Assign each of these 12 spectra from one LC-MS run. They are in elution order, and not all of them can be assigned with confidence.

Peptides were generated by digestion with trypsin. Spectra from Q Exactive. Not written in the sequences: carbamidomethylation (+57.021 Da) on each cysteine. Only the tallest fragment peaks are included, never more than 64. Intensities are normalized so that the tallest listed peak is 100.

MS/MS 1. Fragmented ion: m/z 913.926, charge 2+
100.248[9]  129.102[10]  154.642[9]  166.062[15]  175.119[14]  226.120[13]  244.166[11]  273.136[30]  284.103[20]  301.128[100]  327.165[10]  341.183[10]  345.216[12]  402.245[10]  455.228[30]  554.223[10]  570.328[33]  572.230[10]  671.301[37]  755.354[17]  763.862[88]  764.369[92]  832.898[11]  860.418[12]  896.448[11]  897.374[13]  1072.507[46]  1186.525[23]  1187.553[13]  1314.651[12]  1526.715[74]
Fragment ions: 175.119 -> y1 | 273.136 -> a2 | 301.128 -> b2 | 341.183 -> int(PDK) | 755.354 -> b6 | 763.862 -> y13++ | 764.369 -> y13++ M+1 | 860.418 -> y7 | 1072.507 -> y9 | 1314.651 -> y11 | 1526.715 -> y13
Peptide matches:
  YHPDKNPN[+0.9840]NEEANKR, 85%
Explained intensity: 61%
Bonds covered: 5 of 14
Residues the ladder does not order: Y1-H2, P3-D4, K5-N6, P7-N8, N9-K14

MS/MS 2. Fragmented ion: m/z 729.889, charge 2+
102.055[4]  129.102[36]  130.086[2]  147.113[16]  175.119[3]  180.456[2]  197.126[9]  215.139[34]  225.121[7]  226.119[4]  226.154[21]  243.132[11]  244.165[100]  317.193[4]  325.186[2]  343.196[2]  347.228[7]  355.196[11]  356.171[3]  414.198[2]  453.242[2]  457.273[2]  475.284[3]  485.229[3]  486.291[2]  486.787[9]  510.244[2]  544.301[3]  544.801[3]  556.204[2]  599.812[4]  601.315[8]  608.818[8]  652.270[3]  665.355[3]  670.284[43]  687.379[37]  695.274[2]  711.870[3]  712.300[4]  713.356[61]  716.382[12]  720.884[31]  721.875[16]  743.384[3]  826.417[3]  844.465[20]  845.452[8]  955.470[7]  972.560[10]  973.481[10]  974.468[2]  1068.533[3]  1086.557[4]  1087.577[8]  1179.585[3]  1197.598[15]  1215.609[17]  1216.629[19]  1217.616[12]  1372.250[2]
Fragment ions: none made
Peptide matches: unassigned

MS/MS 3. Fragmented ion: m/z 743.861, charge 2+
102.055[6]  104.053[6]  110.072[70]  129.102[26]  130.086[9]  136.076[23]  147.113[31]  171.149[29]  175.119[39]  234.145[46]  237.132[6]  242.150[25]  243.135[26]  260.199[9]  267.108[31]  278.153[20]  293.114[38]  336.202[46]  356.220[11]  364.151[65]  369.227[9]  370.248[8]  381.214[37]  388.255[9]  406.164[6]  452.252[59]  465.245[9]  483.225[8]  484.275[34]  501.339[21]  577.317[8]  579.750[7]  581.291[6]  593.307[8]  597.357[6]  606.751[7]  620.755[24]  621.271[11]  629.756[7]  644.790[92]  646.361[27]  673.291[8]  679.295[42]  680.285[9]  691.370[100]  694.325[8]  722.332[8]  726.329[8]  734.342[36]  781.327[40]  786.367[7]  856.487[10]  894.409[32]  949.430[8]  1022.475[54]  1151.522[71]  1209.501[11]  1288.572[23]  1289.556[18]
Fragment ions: none made
Peptide matches: unassigned

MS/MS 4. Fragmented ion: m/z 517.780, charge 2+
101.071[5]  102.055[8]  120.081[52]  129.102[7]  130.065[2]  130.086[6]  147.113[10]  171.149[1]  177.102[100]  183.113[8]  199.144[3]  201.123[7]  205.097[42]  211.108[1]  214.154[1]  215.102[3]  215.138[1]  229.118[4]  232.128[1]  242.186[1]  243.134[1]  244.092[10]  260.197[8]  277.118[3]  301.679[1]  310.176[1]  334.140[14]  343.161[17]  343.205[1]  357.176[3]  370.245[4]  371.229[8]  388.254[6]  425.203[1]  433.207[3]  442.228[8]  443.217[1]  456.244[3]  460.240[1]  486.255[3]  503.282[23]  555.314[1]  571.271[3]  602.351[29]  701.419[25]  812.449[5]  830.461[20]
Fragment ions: none made
Peptide matches: no reliable match

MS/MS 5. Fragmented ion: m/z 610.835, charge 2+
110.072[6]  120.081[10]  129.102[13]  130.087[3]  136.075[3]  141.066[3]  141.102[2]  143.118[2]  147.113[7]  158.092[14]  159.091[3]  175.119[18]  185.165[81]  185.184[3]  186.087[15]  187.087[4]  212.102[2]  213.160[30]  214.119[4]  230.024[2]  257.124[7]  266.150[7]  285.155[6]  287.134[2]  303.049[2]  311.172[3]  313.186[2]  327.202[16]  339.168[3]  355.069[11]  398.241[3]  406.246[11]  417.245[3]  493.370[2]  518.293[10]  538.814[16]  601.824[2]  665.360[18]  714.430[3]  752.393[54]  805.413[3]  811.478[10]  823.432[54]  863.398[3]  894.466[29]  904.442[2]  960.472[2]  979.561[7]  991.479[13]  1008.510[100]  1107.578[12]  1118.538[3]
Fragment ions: none made
Peptide matches: none found

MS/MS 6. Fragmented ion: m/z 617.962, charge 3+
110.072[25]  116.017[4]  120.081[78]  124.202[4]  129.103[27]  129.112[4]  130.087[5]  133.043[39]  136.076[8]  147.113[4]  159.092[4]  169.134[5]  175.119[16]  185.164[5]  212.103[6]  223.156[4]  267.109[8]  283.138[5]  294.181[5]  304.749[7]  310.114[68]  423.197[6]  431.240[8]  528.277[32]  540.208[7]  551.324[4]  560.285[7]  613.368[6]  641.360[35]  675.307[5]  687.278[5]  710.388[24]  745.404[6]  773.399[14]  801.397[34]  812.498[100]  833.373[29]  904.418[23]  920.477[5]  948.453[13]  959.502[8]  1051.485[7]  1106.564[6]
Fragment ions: 110.072 -> imm(H) | 120.081 -> imm(F) | 129.103 -> y1-H2O | 130.087 -> y1-NH3 | 133.043 -> imm(C(cam)) | 147.113 -> y1 | 294.181 -> y2 | 431.240 -> y3 | 560.285 -> y4 | 613.368 -> a5 | 641.360 -> b5 | 675.307 -> y5 | 773.399 -> a6 | 801.397 -> b6 | 833.373 -> y7 | 904.418 -> y8 | 948.453 -> b7 | 1051.485 -> y9
Peptide matches:
  R[+14.0157]IEEVCFASADEHFK, 20%
  RIE[+14.0157]EVCFASADEHFK, 20%
  RIEE[+14.0157]VCFASADEHFK, 20%

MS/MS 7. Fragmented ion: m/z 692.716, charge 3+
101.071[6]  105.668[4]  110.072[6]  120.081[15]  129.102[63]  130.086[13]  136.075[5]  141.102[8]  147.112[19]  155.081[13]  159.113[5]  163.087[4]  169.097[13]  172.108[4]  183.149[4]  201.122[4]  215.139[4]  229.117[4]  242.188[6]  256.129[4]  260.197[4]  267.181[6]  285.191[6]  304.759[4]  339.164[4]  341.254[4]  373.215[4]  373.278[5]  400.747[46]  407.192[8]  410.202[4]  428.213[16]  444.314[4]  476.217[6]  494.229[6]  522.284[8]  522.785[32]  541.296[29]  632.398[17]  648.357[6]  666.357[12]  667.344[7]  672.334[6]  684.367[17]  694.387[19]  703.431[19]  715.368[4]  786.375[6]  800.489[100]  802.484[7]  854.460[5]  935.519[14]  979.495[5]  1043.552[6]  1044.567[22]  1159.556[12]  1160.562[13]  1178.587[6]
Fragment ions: 101.071 -> imm(Q) | 129.102 -> y1-H2O | 130.086 -> y1-NH3 | 141.102 -> int(PA-CO) | 147.112 -> y1 | 169.097 -> int(PA) | 172.108 -> b1 | 242.188 -> y2-H2O | 256.129 -> int(PAS) | 260.197 -> y2 | 267.181 -> b2-H2O | 285.191 -> b2 | 373.278 -> y3 | 400.747 -> y8++ | 407.192 -> int(PPPD) | 410.202 -> int(QSPP) | 428.213 -> int(PASTA) | 444.314 -> y4 | 541.296 -> int(PASTAL) | 632.398 -> y6 | 648.357 -> y13++ | 666.357 -> b6-H2O | 667.344 -> b6-NH3 | 684.367 -> b6 | 703.431 -> y7 | 800.489 -> y8 | 1159.556 -> b11-H2O | 1160.562 -> b11-NH3
Peptide matches:
  [+43.0058]-KLPSQSPPPDSVPASTALIK, 90%
Explained intensity: 67%
Bonds covered: 11 of 19
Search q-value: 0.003
Residues the ladder does not order: P3-S6, P8-V12, S15-T16

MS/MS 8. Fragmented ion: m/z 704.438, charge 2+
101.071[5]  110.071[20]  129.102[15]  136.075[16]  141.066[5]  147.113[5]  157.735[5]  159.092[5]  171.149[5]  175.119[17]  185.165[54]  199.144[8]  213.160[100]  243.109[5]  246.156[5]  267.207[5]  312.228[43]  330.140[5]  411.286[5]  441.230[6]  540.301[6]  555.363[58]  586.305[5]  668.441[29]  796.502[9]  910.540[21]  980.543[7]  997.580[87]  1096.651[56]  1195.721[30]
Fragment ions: none made
Peptide matches: unidentified

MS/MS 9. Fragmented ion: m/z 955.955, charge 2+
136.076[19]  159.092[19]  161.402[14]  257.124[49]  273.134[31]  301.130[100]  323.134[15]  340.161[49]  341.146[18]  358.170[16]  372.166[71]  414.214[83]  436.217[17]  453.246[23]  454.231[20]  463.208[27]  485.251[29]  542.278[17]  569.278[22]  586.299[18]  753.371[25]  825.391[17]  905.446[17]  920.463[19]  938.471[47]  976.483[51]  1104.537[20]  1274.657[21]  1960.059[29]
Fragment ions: 136.076 -> imm(Y) | 463.208 -> y4 | 905.446 -> y8 | 976.483 -> y9 | 1104.537 -> y10 | 1274.657 -> y12
Peptide matches:
  IYDDEGLQASELIGCAR with an M+1 precursor, 90%
Explained intensity: 17%
Bonds covered: 5 of 16
Residues the ladder does not order: I1-E5, G6-L7, S10-I13, G14-R17

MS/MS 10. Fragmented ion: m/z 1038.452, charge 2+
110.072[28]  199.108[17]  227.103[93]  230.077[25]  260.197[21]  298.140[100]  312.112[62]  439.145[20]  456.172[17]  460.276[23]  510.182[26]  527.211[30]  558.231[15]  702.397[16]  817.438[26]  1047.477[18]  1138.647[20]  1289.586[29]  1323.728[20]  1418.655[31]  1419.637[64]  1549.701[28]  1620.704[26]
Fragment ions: none made
Peptide matches: no peptide assigned

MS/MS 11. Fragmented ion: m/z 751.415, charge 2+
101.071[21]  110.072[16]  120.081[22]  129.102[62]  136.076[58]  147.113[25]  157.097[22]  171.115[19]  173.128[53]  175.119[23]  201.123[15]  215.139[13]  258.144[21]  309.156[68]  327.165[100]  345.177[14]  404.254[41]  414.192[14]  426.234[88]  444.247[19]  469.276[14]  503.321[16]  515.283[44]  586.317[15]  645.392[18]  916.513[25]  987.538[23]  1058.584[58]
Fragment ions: 129.102 -> a1 | 147.113 -> y1 | 157.097 -> b1 | 201.123 -> y2-NH3 | 258.144 -> b2 | 327.165 -> b3-H2O | 345.177 -> b3 | 404.254 -> y4 | 426.234 -> b4-H2O | 444.247 -> b4 | 503.321 -> y5 | 515.283 -> b5 | 586.317 -> b6 | 645.392 -> y7 | 916.513 -> y10 | 987.538 -> y11 | 1058.584 -> y12
Peptide matches:
  [+43.0058]-LTSVAAAAEAAVSVAK, 90%
Explained intensity: 65%
Bonds covered: 10 of 15
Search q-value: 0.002
Residues the ladder does not order: A7-E9, S13-A15

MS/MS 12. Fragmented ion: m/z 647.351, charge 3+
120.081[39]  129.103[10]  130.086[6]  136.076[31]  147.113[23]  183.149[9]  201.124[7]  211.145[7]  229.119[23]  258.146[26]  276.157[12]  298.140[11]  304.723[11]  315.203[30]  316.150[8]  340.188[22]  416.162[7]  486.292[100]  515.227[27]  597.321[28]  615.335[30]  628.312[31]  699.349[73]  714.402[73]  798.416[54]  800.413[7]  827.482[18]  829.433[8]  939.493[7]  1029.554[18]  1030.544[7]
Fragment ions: none made
Peptide matches: no confident match